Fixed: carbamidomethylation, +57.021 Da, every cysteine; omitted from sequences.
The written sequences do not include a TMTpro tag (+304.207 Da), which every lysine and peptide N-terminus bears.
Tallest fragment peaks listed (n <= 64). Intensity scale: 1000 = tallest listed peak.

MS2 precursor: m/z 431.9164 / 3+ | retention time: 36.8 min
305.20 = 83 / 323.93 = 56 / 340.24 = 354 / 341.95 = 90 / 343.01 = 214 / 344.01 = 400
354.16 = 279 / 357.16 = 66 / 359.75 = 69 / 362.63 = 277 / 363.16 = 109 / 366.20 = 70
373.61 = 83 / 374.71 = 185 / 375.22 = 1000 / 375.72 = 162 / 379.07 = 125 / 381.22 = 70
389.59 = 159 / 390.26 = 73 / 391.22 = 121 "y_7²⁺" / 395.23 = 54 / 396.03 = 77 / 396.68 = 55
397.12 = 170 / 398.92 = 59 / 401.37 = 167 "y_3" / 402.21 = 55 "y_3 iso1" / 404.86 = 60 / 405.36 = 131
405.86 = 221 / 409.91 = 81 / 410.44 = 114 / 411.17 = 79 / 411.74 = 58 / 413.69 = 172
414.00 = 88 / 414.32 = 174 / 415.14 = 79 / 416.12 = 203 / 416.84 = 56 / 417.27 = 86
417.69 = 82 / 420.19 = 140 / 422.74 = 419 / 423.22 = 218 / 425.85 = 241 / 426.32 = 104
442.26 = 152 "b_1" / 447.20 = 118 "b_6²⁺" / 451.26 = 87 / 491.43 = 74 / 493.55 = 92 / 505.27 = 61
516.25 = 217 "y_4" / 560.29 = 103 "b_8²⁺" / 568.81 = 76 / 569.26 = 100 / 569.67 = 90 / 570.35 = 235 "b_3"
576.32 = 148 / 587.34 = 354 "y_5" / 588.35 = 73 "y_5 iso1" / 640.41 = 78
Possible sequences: {"HAGHADILR": "confident, 99%"}
Modifications: only the fixed ones
Theoretical neutral mass: 1292.7274 Da
Mass error: -0.0 ppm
Matched intensity: 17%
Bond coverage: 7 of 8
Observed mass: 1292.727 Da

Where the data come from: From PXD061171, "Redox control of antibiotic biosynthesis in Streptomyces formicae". Derived from Streptomyces formicae. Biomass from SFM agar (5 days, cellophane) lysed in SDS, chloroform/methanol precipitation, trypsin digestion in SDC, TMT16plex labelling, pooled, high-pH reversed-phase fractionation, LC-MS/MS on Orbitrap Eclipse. The proteins had been digested by trypsin. Instrument: Orbitrap Eclipse, CID. Fragment masses are of low resolution, good to about 0.5 m/z.